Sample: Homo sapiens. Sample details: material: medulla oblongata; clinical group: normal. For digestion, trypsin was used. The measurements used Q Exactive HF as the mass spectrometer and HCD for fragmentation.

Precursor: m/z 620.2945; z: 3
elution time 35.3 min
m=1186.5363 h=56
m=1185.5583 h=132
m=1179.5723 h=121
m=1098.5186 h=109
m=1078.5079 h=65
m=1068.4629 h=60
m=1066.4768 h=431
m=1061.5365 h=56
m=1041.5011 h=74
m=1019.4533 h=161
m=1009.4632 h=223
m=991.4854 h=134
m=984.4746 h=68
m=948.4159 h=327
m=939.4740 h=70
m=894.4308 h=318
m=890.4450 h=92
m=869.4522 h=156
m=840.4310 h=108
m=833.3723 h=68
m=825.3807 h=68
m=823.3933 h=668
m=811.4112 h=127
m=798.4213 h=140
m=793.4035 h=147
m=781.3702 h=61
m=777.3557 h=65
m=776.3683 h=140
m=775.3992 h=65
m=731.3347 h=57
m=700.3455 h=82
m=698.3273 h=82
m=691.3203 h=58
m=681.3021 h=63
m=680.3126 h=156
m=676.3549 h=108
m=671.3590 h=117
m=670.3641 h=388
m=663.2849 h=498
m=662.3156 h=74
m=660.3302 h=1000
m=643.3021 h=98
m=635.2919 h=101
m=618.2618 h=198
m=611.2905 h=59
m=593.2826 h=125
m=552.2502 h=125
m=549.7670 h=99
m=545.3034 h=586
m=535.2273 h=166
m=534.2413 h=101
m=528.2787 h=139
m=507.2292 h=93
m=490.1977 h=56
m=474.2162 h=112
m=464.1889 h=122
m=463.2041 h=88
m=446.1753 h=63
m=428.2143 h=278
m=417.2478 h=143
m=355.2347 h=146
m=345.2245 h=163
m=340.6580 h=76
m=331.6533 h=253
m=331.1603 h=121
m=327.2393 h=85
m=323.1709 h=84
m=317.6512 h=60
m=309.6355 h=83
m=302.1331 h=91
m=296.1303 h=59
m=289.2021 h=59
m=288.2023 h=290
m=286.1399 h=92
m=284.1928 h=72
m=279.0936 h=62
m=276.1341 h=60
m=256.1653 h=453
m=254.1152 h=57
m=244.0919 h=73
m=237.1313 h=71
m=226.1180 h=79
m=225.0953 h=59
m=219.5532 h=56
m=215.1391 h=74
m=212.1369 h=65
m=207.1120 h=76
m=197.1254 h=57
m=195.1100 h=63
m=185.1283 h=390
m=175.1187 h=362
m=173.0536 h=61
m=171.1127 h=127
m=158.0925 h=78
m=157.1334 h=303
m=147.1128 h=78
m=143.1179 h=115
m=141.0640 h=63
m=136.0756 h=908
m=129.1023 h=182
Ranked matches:
  QASH[Carbamidomethyl]AQLGDAYDQEIR, probability 55%
  [Carbamidomethyl]-QASHAQLGDAYDQEIR, probability 10%
  anything else, probability 35%
Positional isomers that this scan does not fully resolve.
Observed mass: 1857.862 Da
Ions assigned for the first candidate:
mz,ion
175.1187,y1
288.2023,y2
417.2478,y3
545.3034,y4
660.3302,y5
823.3933,y6
894.4308,y7
1009.4632,y8
1066.4768,y9
1179.5723,y10
552.2502,b5
680.3126,b6
340.6580,b6++
793.4035,b7
158.0925,y1-NH3
528.2787,y4-NH3
643.3021,y5-NH3
463.2041,b4-H2O
464.1889,b4-NH3
534.2413,b5-H2O
535.2273,b5-NH3
663.2849,b6-NH3
331.6533,b6-H2O++
776.3683,b7-NH3
948.4159,b9-NH3
474.2162,b9-H2O++
1019.4533,b10-NH3
143.1179,int. LG-CO
171.1127,int. LG
173.0536,int. GD
244.0919,int. DQ
286.1399,int. LGD
136.0756,imm. Y